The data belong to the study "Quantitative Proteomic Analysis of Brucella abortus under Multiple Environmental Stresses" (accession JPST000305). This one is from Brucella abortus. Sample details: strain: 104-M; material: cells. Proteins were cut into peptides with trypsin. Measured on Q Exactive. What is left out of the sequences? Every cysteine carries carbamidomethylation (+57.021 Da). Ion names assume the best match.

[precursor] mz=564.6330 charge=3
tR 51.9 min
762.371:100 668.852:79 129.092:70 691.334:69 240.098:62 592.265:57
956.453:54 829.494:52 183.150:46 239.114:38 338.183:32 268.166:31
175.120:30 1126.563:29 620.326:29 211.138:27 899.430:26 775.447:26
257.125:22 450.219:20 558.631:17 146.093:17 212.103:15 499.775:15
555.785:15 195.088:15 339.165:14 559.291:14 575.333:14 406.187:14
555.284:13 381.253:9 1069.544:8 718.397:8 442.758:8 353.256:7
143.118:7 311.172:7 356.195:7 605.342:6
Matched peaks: 175.120 y1, 406.187 y3, 592.265 y4, 691.334 y5, 762.371 y6, 899.430 y7, 450.219 y7²⁺, 956.453 y8, 1069.544 y9, 1126.563 y10, 620.326 y11²⁺, 668.852 y12²⁺, 718.397 y13²⁺, 257.125 b2, 356.195 b3, 195.088 y3-NH3²⁺, 239.114 b2-H2O, 240.098 b2-NH3, 338.183 b3-H2O, 339.165 b3-NH3, 605.342 b6-H2O, 775.447 b8-H2O, 558.631 precursor-H2O³⁺, 268.166 internal-PLG, 381.253 internal-PLGL, 575.333 internal-PLGLGH
Leading candidate: QQVPLGLGHAVWCAR - 99%
PTMs: only the fixed ones | Chemical formula: C75H118N24O19S | Monoisotopic mass: 1690.8726 Da | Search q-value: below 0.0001 | Protein match: UTP--glucose-1-phosphate uridylyltransferase (galU, Q57A12) | Location: 108-122 | Precursor neutral mass: 1690.877 Da | Residues whose order the peaks leave open: C13-A14